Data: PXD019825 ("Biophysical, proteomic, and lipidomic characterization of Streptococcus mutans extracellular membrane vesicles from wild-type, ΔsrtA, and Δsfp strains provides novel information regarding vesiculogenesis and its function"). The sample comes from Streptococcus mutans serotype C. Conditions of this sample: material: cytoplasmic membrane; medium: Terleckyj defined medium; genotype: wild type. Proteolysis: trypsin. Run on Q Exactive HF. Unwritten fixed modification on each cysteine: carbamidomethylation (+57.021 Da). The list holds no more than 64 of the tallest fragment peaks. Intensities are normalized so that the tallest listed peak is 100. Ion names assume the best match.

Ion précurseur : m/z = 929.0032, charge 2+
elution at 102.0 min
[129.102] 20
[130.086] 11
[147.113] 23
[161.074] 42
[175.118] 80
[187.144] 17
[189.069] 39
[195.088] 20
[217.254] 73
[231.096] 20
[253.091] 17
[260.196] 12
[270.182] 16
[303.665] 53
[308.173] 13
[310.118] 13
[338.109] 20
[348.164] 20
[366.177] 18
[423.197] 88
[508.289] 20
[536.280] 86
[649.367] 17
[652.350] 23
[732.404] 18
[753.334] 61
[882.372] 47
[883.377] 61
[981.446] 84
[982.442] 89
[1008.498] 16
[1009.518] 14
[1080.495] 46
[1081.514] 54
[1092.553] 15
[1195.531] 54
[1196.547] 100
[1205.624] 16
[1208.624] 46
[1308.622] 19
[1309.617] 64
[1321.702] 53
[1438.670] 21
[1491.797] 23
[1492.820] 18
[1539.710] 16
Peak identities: 147.11: y1 +K | 260.20: y2 +L | 652.35: y5 +NMF | 1208.62: y10 | 1321.70: y11 +L | 1491.80: y13 +GI | 366.18: b3 +LDH | 423.20: b4 +G | 536.28: b5 +I | 649.37: b6 +L | 1092.55: b10 | 129.10: y1-H2O | 130.09: y1-NH3 | 348.16: b3-H2O | 732.40: b7-H2O | 508.29: a5 | 308.17: internal HGI
Possible peptides: {"LDHGILTVDQINMFLK": "99%"}
Molecular formula: C84H137N21O24S
Calculated monoisotopic mass: 1855.9866 Da
Share of listed intensity explained: 30%
Cleavages seen: 8 of 15
Source protein: NAD(P)H-dependent oxidoreductase (IGS65_002795, A0AAX1K3Y3)
Protein positions: 232-247
Residues whose order the peaks leave open: L1-H3, T7-Q10, N12-F14
Probably mixed in: GMETELDVVEGMQFDR, 2+, precursor 928.41. Ions: 175.12: y1 | 189.07: b2 | 753.33: y6 | 882.37: y7 | 981.45: y8 | 1195.53: y10 | 1308.62: y11